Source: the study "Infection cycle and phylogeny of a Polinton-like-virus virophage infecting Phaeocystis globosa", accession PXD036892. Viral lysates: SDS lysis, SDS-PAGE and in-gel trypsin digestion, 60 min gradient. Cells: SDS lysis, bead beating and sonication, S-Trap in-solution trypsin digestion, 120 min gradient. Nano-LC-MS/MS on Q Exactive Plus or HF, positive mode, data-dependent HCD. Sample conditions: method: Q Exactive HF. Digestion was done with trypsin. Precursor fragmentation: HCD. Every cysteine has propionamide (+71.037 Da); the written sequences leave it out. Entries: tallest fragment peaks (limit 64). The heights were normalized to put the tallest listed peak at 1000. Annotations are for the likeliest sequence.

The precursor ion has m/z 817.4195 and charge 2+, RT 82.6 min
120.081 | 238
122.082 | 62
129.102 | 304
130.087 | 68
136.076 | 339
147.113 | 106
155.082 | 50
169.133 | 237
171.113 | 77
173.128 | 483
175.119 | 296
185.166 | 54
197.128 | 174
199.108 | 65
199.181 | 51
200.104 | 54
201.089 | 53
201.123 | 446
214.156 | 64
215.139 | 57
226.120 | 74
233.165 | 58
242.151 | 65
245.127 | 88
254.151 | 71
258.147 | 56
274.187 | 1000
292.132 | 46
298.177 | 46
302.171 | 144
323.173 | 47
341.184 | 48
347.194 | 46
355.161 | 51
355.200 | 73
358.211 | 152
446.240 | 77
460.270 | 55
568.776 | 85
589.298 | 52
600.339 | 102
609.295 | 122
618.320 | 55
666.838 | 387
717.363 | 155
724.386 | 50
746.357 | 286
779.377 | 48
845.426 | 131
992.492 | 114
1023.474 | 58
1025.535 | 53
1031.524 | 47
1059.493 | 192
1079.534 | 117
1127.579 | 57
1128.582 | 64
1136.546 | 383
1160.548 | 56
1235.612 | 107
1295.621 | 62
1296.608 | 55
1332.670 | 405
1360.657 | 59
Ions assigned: {"120.081": "imm(F)", "136.076": "imm(Y)", "169.133": "int(PV-CO)", "171.113": "int(TP-CO)", "173.128": "a2", "175.119": "y1", "197.128": "int(PV)", "199.108": "int(TP)", "201.123": "b2", "215.139": "int(IT)", "254.151": "int(PVG)", "274.187": "y2", "292.132": "int(GSF)", "298.177": "int(TPV)", "302.171": "b3", "341.184": "int(PVGS)", "355.200": "int(TPVG)", "446.240": "y4", "568.776": "y10²⁺", "609.295": "y5", "666.838": "y12²⁺", "717.363": "y13²⁺", "746.357": "y6", "845.426": "y7", "992.492": "y8", "1025.535": "b10", "1079.534": "y9", "1136.546": "y10", "1235.612": "y11", "1332.670": "y12", "1360.657": "b13"}
Top candidate: SITPVGSFVHYGN[Deamidated]VR
Reliability: 99%
Next best: none
Chemical formula: C74H112N20O22
Theoretical neutral mass: 1632.8260 Da
Mass error: -1.0 ppm
Intensity explained: 72%
Cleavages seen: 12 of 14
Measured neutral mass: 1632.824 Da
Residues the ladder does not order: S1-I2, G12-N13